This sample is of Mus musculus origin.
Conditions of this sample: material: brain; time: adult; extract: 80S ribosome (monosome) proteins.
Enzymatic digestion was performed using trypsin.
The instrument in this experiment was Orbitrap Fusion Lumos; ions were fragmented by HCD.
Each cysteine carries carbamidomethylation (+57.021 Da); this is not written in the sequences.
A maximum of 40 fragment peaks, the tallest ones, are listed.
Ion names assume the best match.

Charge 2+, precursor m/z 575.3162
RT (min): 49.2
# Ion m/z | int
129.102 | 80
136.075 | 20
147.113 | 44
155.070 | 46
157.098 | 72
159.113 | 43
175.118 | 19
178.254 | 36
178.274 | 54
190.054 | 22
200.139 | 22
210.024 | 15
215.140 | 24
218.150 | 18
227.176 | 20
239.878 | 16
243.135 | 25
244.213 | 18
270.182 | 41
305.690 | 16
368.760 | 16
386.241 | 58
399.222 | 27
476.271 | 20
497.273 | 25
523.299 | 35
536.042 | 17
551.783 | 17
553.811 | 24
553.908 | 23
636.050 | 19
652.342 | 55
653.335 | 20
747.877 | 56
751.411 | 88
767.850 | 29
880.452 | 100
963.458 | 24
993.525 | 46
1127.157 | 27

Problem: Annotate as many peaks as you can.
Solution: [(147.113, "y1"), (218.150, "y2"), (386.241, "y4"), (523.299, "y5"), (652.342, "y6"), (751.411, "y7"), (880.452, "y8"), (497.273, "y9++"), (157.098, "b1"), (270.182, "b2"), (399.222, "b3"), (200.139, "y2-H2O"), (129.102, "a1"), (215.140, "int. LE-CO"), (243.135, "int. LE")]

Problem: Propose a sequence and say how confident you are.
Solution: [Carbamyl]-LLEVEHPAAK - 0.90